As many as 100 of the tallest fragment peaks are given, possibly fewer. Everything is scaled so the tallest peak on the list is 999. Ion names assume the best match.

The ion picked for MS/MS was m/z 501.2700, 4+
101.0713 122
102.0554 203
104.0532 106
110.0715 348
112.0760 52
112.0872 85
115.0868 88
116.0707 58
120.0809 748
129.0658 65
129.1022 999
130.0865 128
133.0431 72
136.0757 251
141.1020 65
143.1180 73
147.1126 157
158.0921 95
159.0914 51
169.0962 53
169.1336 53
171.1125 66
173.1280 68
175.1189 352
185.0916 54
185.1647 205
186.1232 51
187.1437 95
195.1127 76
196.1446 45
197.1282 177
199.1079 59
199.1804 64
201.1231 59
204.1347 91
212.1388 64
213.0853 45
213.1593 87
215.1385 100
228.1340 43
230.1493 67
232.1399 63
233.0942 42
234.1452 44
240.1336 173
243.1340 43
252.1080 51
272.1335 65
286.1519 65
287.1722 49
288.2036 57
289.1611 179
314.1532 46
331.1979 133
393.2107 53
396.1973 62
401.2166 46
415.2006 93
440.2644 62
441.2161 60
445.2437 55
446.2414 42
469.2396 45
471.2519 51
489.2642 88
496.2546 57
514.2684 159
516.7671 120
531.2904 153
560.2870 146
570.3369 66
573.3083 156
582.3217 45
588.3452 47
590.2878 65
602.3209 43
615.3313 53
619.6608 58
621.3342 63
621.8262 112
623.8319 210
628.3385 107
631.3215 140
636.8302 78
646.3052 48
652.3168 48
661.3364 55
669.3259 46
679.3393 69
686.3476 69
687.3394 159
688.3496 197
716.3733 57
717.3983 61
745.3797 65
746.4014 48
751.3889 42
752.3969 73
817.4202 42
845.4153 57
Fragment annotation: 101.0713 is Imm-Q, 102.0554 is Imm-E, 104.0532 is Imm-M, 112.0872 is Imm-R-NH3, 120.0809 is b(2)-H2O 2+, 158.0921 is y(1)-NH3, 175.1189 is y(1), 240.1336 is b(2)-NH3, 272.1335 is y(2)-NH3, 289.1611 is y(2), 514.2684 is y(4)-NH3, 516.7671 is y(8) 2+, 531.2904 is y(4), 573.3083 is y(9) 2+, 623.8319 is y(10) 2+, 646.3052 is y(5), 679.3393 is y(11)-H2O 2+, 688.3496 is y(11) 2+, 745.3797 is y(6), 752.3969 is y(12) 2+
Rank 1: KQLEKETLMRVDLENR
ID confidence: 90%
Modifications: none | Calculated mass: 2001.0677 Da | Error: -8.4 ppm | Explained intensity: 32% | From protein: Lamin-B2 (LMNB2, Q03252) | Species: Homo sapiens | Residues whose order the peaks leave open: K1-E4, M9-R10, L13-E14

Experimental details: The sample comes from Homo sapiens. The sample: material: peripheral blood mononuclear cells; treatment: inflammatory stimulation plus dexamethasone; extract: nuclear proteins; method: Q Exactive LC-MS/MS. The proteins were cleaved with trypsin. Method used for fragmentation: HCD.